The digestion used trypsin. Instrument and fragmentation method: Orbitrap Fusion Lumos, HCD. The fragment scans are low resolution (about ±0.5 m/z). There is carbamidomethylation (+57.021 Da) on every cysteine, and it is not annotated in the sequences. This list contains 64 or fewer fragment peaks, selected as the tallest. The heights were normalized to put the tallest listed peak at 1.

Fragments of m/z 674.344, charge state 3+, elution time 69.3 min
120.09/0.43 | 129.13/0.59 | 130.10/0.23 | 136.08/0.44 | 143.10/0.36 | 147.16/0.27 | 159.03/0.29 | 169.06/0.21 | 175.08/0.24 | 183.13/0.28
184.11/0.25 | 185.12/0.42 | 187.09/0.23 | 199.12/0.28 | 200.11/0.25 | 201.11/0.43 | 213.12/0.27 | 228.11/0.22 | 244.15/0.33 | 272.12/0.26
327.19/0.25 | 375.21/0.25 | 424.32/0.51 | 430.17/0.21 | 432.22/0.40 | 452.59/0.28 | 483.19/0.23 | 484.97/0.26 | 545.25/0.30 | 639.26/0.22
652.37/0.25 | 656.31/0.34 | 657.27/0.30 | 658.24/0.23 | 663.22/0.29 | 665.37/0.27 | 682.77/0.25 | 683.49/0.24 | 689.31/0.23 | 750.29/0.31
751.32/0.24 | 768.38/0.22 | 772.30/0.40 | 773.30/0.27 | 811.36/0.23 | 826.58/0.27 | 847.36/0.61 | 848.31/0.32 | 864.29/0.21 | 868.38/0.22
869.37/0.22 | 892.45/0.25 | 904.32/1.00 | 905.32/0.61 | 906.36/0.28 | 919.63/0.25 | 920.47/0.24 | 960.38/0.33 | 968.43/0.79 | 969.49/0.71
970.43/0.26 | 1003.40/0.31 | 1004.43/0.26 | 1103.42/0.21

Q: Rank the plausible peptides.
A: VLNFLTSQDVGPSNYNPR (0.99)

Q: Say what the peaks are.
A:
ion	m/z
immonium F	120.09
immonium Y	136.08
y1	175.08
a2	185.12
b2	213.12
y2	272.12
b3	327.19
y7^2	424.32
y5	663.22
y6	750.29
y7	847.36
y7 13C	848.31
y8	904.32
y8 13C	905.32
y9	1003.40